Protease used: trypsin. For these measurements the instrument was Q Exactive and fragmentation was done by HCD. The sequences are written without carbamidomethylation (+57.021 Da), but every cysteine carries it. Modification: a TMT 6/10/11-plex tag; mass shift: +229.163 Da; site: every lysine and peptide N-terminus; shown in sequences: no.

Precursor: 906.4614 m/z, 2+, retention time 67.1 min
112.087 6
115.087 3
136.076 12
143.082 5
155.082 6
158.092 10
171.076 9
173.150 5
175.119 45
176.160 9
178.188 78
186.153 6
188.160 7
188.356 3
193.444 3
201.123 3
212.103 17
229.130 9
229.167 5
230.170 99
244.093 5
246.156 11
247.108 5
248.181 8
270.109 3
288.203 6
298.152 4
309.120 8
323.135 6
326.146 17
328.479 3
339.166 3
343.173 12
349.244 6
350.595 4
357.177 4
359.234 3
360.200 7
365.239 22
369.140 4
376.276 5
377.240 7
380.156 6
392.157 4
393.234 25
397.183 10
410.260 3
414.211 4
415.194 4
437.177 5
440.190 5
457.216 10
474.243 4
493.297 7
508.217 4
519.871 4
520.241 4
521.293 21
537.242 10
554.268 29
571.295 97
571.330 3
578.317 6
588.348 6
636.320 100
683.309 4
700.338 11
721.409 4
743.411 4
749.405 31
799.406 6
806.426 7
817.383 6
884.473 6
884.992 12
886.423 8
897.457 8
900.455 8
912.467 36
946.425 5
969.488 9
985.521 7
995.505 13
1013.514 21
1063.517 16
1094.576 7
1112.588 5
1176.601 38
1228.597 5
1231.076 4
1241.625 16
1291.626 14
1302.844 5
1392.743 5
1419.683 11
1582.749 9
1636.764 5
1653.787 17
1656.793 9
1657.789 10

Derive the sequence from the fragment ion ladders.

Neutral precursor mass: 1810.908 Da, from m/z 906.4614 at charge 2+.

y ladder, starting at 19.018 for water plus a proton, read from the C-terminus:
y1 175.119: +156.101 = R
y2 246.156: +71.037 = A
y3 360.200: +114.044 = N
y4 474.243: +114.043 = N
y5 571.295: +97.052 = P
y6 700.338: +129.043 = E
y7 799.406: +99.068 = V
y8 900.455: +101.049 = T
y9 1063.517: +163.062 = Y
y10 1176.601: +113.084 = L/I
y11 1291.626: +115.025 = D
y12 1419.683: +128.057 = Q
Gap from the last y ion to MH+: 392.23 = Y with the terminal +229.16

b series | from N-terminus | start H+ (1.007):
b1 393.234: +392.227 = Y with the terminal +229.16
b2 521.293: +128.059 = Q
b3 636.320: +115.027 = D
b4 749.405: +113.085 = L/I
b5 912.467: +163.062 = Y
b6 1013.514: +101.047 = T
b7 1112.588: +99.074 = V
b8 1241.625: +129.037 = E

The matched sequence, YQDLYTVEPNNAR, has a theoretical mass of 1810.905 Da. Telling L from I takes more than these masses.

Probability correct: 99%
Identified fragments:
b3: 636.32
tag ion: 230.17
y5: 571.30
y1: 175.12
y10: 1176.60
b5: 912.47
b4: 749.41
y5-NH3: 554.27
b1: 393.23
a1: 365.24
b6: 1013.51
b2: 521.29
internal PNN: 326.15
internal PN: 212.10
b8: 1241.63
y9: 1063.52
y11: 1291.63
b6-H2O: 995.51
y3-NH3: 343.17
immonium Y: 136.08
y6: 700.34
y2: 246.16
y12: 1419.68
y1-NH3: 158.09
y4-NH3: 457.22
internal PNNA: 397.18
y2-NH3: 229.13
y8: 900.46
precursor-H2O++: 897.46
b7-H2O: 1094.58
a2: 493.30
a6: 985.52
y3: 360.20
a5: 884.47
y7: 799.41
immonium R-NH3: 112.09
internal QD: 244.09
b7: 1112.59
y6-NH3: 683.31
internal QDL: 357.18
a4: 721.41
y4: 474.24
internal QDLY: 520.24
internal TV: 201.12